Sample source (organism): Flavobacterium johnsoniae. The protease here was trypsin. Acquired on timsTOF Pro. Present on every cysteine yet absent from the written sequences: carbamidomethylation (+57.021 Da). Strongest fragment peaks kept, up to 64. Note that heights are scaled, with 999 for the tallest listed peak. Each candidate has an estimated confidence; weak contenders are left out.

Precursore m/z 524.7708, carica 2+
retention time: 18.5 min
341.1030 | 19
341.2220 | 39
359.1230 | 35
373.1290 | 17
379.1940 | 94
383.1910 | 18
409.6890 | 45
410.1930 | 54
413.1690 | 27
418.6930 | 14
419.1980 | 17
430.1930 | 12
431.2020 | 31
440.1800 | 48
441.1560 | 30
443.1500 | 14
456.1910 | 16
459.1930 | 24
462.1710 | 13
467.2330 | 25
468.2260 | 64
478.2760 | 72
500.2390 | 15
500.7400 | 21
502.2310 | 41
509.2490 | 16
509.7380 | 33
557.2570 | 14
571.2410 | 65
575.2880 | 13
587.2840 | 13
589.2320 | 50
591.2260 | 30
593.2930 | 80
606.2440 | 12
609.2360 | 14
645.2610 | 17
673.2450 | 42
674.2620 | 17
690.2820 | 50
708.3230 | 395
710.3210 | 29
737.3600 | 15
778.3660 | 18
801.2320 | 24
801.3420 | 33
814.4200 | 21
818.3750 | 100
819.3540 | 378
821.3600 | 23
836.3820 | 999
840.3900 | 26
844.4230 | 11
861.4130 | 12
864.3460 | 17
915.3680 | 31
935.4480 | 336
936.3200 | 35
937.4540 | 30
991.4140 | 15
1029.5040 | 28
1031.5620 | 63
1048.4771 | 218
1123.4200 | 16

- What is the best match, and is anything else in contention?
  IVQDDVMTK [very strong, 99%]

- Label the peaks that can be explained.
  * 341.2220 = b3
* 379.1940 = y3
* 409.6890 = y7-18^2
* 418.6930 = y7^2
* 468.2260 = y8^2
* 478.2760 = y4
* 575.2880 = y5-18
* 593.2930 = y5
* 708.3230 = y6
* 818.3750 = y7-18
* 819.3540 = y7-17
* 836.3820 = y7
* 935.4480 = y8

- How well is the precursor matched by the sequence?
  Calculation gives m/z 524.7708, hence an error of 0.0 ppm.

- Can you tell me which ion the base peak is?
  Identity of m/z 836.3820: y7 - the last 7 residues (QDDVMTK), charge 1+.

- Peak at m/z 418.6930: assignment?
  m/z 418.6930 is y7^2: the last 7 residues (QDDVMTK), charge 2+.

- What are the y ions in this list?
  y3, y4, y5, y6, y7 and y8.